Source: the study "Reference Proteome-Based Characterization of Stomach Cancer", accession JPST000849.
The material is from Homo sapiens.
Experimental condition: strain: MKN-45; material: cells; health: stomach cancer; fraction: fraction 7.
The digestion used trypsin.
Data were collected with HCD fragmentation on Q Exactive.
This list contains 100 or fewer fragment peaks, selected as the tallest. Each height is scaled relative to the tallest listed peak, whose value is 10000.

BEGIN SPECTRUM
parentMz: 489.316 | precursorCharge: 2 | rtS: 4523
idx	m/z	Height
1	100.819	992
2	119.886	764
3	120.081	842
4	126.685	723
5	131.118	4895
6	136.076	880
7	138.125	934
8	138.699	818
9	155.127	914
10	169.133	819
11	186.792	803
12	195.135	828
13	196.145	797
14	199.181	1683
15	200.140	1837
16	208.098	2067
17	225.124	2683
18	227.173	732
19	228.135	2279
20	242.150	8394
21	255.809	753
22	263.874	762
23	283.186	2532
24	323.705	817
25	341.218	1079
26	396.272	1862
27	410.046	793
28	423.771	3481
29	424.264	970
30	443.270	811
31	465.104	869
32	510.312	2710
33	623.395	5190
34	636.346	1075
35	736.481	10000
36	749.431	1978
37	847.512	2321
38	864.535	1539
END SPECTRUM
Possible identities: {"LQILNLGAK(+8)": 0.99}
Elemental formula: C38[13C]6H80N10[15N]2O12 | Monoisotopic mass: 976.6161 Da | Share of listed intensity explained: 60% | Bonds covered: 7 of 8 | Protein: AP-3 complex subunit beta-1 (AP3B1, O00203) | Species: Homo sapiens | Observed mass: 976.617 Da | Residues whose order the peaks leave open: G7-A8
Assigned peaks: 155.13 y1, 283.19 y3, 396.27 y4, 510.31 y5, 623.40 y6, 736.48 y7, 864.54 y8, 242.15 b2, 847.51 y8-17, 424.26 y8-17^2, 225.12 b2-17, 200.14 LN-28 internal, 228.14 LN internal, 341.22 ILN internal